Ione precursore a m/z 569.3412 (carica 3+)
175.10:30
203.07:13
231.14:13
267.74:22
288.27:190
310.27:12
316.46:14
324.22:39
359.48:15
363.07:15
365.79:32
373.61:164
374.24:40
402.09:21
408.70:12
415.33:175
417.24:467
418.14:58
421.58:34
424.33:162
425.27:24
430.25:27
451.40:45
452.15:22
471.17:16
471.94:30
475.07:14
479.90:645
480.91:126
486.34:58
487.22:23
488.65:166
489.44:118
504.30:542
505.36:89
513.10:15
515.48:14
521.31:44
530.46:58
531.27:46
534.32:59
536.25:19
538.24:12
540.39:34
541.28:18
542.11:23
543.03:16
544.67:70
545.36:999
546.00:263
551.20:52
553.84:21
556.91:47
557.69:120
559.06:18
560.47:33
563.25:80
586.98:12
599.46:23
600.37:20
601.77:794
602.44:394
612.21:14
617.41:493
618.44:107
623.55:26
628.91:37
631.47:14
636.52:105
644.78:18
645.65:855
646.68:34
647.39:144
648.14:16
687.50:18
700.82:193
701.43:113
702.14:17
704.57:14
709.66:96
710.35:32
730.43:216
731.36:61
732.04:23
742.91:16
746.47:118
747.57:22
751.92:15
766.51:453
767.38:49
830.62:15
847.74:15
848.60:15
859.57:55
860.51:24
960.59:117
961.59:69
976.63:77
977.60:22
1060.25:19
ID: [TMTpro]-TQIVTEIISEIR (0.99)
Chemical formula: C69[13C]7H133N17[15N]2O24
Intensity explained: 72%
Order taken from the database: T1-Q2
Identified fragments: 545.36 b7++, 645.65 b9++, 601.77 b8++, 479.90 b6-H2O++, 504.30 y4, 617.41 y5, 417.24 y3, 766.51 b11++, 730.43 y6, 700.82 b10-H2O++, 288.27 y2, 488.65 b6++, 424.33 b5++, 647.39 b3, 746.47 b4, 960.59 y8, 618.44 y5 iso1, 636.52 b9-H2O++, 505.36 y4 iso1, 976.63 b6, 961.59 y8 iso1, 731.36 y6 iso1, 534.32 b2, 530.46 y9++, 418.14 y3 iso1, 486.34 y4-H2O, 859.57 y7, 365.79 y6++, 175.10 y1, 430.25 y7++, 860.51 y7 iso1, 599.46 y5-H2O, 747.57 b4 iso1, 977.60 b6 iso1

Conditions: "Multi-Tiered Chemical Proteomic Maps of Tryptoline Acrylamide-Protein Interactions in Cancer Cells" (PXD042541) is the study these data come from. The sample was obtained from Homo sapiens. Experimental condition: strain: Ramos; material: cells. The digestion used trypsin. Dissociation method: CID. Fragment tolerance: 0.5 m/z.